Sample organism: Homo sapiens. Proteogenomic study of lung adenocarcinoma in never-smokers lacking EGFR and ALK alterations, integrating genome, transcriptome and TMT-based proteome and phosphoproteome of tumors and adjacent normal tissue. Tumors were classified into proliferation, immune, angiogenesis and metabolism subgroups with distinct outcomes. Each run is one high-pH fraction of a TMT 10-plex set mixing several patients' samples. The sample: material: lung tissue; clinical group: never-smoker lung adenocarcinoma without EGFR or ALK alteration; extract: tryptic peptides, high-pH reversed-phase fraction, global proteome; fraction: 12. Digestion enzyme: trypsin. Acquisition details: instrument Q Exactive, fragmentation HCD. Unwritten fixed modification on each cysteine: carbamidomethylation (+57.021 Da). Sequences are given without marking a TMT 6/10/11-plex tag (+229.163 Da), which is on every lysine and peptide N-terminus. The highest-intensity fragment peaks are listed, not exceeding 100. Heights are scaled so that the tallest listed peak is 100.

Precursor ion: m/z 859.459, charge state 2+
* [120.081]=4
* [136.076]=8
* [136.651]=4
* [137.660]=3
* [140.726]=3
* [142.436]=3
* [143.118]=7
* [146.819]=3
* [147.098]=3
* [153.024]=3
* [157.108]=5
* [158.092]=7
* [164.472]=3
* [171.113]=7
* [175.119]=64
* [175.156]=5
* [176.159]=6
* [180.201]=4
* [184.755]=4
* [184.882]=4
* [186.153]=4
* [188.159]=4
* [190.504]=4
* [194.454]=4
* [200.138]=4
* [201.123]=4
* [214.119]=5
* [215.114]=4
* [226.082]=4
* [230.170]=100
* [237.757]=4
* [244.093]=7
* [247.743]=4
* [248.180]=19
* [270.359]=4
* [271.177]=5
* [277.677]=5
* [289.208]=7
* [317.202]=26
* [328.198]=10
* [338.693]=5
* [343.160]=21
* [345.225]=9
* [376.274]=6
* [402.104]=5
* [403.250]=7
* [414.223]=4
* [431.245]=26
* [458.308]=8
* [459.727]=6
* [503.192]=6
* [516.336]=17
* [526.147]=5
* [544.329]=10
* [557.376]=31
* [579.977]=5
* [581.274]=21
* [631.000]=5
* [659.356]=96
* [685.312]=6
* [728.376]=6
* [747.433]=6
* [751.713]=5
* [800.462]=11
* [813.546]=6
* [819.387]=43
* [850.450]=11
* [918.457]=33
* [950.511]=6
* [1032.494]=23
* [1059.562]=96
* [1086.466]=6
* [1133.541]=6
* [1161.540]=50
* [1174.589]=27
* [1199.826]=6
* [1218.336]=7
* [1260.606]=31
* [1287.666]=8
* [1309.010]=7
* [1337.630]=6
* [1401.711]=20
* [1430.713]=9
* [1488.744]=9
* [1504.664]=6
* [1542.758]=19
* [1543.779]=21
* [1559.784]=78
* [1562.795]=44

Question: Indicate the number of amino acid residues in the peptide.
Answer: The peptide is 13 residues long.

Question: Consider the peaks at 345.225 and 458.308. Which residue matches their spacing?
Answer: The separation is 113.083, consistent with leucine or isoleucine (L/I) at residue mass 113.084.

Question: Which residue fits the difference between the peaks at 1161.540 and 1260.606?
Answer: The residue matching the gap of 99.066 is valine (V), residue mass 99.068.

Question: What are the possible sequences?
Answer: SNLDCVNEVIGIR - 99%

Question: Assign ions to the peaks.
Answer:
  143.118 IG-28 internal
  157.108 y(1)-18
  158.092 y(1)-17
  171.113 IG internal
  175.119 y(1)
  214.119 VN internal
  226.082 NE-18 internal
  230.170 cleaved tag
  244.093 NE internal
  271.177 y(2)-17
  289.208 a(1)
  317.202 b(1)
  328.198 y(3)-17
  343.160 NLD internal
  345.225 y(3)
  403.250 a(2)
  414.223 b(2)-17
  431.245 b(2)
  458.308 y(4)
  503.192 NLDC internal
  516.336 a(3)
  544.329 b(3)
  557.376 y(5)
  659.356 b(4)
  800.462 y(7)
  819.387 b(5)
  850.450 parent-18^2
  918.457 b(6)
  1032.494 b(7)
  1059.562 y(9)
  1133.541 a(8)
  1161.540 b(8)
  1174.589 y(10)
  1260.606 b(9)
  1287.666 y(11)
  1401.711 y(12)
  1430.713 b(11)

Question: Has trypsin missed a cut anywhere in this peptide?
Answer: No missed cleavages.

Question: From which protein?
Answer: Serine/threonine-protein phosphatase 2A 65 kDa regulatory subunit A alpha isoform (PPP2R1A, P30153), residues 386 to 398; number of other genes with the same peptide: 1.

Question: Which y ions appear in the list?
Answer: y1, y3, y4, y5, y7, y9, y10, y11 and y12.

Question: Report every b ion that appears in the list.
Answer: b1, b2, b3, b4, b5, b6, b7, b8, b9 and b11.